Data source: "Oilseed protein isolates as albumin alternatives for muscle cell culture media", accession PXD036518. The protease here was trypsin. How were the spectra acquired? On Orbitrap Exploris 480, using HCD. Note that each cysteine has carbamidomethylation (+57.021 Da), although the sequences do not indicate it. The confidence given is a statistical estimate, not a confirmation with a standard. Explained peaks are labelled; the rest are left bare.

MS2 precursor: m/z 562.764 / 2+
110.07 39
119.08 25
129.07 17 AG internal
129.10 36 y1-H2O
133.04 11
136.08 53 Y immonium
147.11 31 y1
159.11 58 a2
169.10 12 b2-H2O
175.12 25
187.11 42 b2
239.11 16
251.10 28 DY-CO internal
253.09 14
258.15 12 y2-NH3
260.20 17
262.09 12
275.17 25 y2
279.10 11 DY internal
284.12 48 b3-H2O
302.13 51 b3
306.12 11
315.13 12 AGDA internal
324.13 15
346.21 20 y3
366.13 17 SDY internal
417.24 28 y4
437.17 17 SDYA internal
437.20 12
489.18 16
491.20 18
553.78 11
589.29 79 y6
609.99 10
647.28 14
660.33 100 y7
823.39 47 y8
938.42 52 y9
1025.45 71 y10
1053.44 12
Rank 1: VSDYAGDAAQK
Assignment confidence: near certain, 99%
Next best: nothing close
PTMs: none | Chemical formula: C47H73N13O19 | Intensity explained: 76% | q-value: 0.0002 | Residues whose order the peaks leave open: G6-D7